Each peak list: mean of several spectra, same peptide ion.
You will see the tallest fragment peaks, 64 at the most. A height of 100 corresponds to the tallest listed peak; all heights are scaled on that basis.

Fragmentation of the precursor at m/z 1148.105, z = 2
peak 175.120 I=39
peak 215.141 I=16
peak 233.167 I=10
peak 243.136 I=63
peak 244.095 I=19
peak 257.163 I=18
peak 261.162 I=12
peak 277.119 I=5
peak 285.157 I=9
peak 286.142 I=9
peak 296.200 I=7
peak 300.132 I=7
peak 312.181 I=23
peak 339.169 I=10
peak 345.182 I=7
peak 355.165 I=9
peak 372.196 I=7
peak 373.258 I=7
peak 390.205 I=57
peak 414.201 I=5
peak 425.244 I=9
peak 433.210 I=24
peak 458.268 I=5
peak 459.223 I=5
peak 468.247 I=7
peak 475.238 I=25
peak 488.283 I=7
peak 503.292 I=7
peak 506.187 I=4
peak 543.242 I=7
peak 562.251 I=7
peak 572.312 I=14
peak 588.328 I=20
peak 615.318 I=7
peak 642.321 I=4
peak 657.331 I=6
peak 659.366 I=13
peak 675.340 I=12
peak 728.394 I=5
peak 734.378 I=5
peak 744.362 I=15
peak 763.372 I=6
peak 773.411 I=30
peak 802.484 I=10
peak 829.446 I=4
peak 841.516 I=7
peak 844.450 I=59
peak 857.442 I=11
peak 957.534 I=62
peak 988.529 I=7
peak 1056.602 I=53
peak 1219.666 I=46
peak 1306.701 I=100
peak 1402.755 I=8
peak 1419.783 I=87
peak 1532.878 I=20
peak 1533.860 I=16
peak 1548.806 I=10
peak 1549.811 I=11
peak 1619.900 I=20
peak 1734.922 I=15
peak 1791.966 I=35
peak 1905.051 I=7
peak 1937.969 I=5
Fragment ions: 175.120 y1 +R; 312.181 y2 +H; 475.238 y3 +Y; 588.328 y4 +L; 659.366 y5 +A; 1533.860 y13; 243.136 b2 +LE; 390.205 b3 +F; 503.292 b4 +L; 675.340 b6 +GD; 988.529 b9 +SIL; 1402.755 y12-H2O; 372.196 b3-H2O; 657.331 b6-H2O; 744.362 b7-H2O; 857.442 b8-H2O; 215.141 a2; 286.142 int LGD; 433.210 int FLGD
Top hit: LEFLGDSILSYVIAN(+0.98)ALYHR
P(correct): 0.99
Modified residues: deamidation on N15 | Share of listed intensity explained: 32% | Organism: Escherichia coli | Residues the ladder does not order: L1-E2, G5-D6, S10-N15

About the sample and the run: The biological source of the sample is Escherichia coli. The spectra were recorded with HCD fragmentation.